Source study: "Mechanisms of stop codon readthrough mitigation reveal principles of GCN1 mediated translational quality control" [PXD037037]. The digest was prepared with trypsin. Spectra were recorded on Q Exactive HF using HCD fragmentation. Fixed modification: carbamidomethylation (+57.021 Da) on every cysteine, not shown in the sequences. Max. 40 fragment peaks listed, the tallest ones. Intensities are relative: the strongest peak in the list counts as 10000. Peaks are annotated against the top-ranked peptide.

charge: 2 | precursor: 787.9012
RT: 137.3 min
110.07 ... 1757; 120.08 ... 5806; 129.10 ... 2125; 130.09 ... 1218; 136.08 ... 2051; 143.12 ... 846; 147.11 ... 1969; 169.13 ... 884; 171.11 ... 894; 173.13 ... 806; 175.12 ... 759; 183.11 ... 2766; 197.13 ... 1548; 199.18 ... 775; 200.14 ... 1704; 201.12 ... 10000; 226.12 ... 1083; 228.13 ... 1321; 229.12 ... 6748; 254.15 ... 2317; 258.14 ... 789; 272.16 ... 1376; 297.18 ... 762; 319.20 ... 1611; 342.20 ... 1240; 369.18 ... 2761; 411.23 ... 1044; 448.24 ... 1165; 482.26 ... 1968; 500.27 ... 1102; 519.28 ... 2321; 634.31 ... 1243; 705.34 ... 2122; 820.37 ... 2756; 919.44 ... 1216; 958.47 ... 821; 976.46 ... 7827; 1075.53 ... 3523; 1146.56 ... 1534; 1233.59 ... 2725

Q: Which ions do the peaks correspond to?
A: 147.11 = y1 +K, 319.20 = y3 +TA, 448.24 = y4 +E, 519.28 = y5 +A, 634.31 = y6 +D, 705.34 = y7 +A, 820.37 = y8 +D, 919.44 = y9 +V, 976.46 = y10 +G, 1075.53 = y11 +V, 1146.56 = y12 +A, 1233.59 = y13 +S, 229.12 = b2 +N[+0.9840]I, 342.20 = b3 +L, 500.27 = b5 +SA, 129.10 = y1-H2O, 130.09 = y1-NH3, 200.14 = y2-H2O, 411.23 = b4-H2O, 482.26 = b5-H2O, 201.12 = a2, 143.12 = internal AV-CO, 171.11 = internal AV, 228.13 = internal AVG, 254.15 = internal LSA-H2O, 258.14 = internal SAV, 272.16 = internal LSA

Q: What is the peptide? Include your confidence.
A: N[+0.9840]ILSAVGVDADAETAK (confidence 0.98)

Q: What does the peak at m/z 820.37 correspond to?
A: The peak at m/z 820.37 belongs to y8, i.e. the last 8 residues (DADAETAK), charge 1+.